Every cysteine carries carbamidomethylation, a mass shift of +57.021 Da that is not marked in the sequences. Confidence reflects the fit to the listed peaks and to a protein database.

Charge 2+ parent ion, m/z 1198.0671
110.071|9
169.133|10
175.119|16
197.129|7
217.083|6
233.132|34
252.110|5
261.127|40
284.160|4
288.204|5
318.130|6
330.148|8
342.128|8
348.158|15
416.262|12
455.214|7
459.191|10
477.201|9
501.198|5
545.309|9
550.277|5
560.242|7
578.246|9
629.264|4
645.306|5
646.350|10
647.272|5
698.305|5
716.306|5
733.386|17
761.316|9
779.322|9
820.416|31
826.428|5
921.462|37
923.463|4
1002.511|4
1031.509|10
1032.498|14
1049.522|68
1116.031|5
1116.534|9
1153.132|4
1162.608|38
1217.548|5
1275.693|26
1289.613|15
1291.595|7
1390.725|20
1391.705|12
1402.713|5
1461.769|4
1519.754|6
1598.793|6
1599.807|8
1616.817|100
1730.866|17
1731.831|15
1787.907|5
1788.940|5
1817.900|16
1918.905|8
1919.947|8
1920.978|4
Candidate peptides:
* M(+15.99)LSETSNPEDLIQTSSTEQLR (confident, 99%)
Modified residues: oxidation on M1
Matched intensity: 81%
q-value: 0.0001
Protein match: Dual E2 ubiquitin-conjugating enzyme/E3 ubiquitin-protein ligase BIRC6 (BIRC6, Q9NR09)
Position in protein: 2004-2024
Precursor neutral mass: 2394.120 Da
Fragment ions:
* 175.119 = y1
* 197.129 = b2-CH4SO
* 217.083 = int. SE
* 233.132 = a2
* 261.127 = b2
* 284.160 = b3-CH4SO
* 288.204 = y2
* 318.130 = int. SET
* 330.148 = b3-H2O
* 342.128 = int. PED
* 348.158 = b3
* 416.262 = y3
* 455.214 = int. PEDL
* 459.191 = b4-H2O
* 477.201 = b4
* 545.309 = y4
* 560.242 = b5-H2O
* 578.246 = b5
* 646.350 = y5
* 647.272 = b6-H2O
* 733.386 = y6
* 761.316 = b7-H2O
* 779.322 = b7
* 820.416 = y7
* 921.462 = y8
* 1031.509 = y9-H2O
* 1032.498 = y9-NH3
* 1049.522 = y9
* 1116.031 = y20-NH3(2+)
* 1116.534 = y20-NH3(2+)+i
* 1162.608 = y10
* 1275.693 = y11
* 1390.725 = y12
* 1519.754 = y13
* 1598.793 = y14-H2O
* 1599.807 = y14-NH3
* 1616.817 = y14
* 1730.866 = y15
* 1817.900 = y16
* 1918.905 = y17

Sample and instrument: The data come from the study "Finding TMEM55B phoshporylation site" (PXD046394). Taxonomy: Homo sapiens. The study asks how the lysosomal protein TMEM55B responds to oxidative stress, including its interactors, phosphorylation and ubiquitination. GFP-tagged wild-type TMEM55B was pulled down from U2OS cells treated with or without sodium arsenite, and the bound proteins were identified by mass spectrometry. Experimental condition: strain: U2OS; material: cells; genotype: TMEM55B wild type-GFP expression (adenovirus); extract: GFP pull-down, gel band, chymotrypsin digest. The measurements used Orbitrap Fusion Lumos as the mass spectrometer and HCD for fragmentation.